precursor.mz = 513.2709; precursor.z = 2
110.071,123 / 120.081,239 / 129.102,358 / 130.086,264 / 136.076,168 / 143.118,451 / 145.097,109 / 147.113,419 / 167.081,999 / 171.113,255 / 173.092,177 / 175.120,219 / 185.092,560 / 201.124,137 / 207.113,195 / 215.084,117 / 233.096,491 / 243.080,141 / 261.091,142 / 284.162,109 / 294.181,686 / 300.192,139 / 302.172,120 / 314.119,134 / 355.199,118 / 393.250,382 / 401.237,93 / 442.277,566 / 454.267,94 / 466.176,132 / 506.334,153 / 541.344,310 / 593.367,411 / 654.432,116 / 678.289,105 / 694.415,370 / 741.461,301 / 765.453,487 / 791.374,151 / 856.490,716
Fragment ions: 147.11 is y1, 294.18 is y2, 393.25 is y3, 506.33 is y4, 593.37 is y5, 694.42 is y6, 765.45 is y7, 261.09 is b2, 129.10 is y1-H2O, 130.09 is y1-NH3, 243.08 is b2-H2O, 314.12 is b3-H2O, 233.10 is a2, 284.16 is int TSI-H2O, 300.19 is int SIV, 302.17 is int TSI, 401.24 is int TSIV, 120.08 is immonium F
What it could be:
* EMATSIVFK - secure
Monoisotopic mass: 1024.5263 Da
Precursor error: +0.9 ppm
Explained intensity: 46%
Bond coverage: 7 of 8
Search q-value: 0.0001
Protein match: Phosphotransferase (Hxk2, A0A3Q7GWB5)
Position in protein: 464-472
Protein's organism: Solanum lycopersicum
Residues whose order the peaks leave open: E1-M2

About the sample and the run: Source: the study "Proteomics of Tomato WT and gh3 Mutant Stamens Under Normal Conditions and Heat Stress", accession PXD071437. organism=Solanum lycopersicum. Conditions of this sample: strain: Micro-Tom; material: stamens from 10 mm floral buds. The protease here was trypsin. Measured on Q Exactive.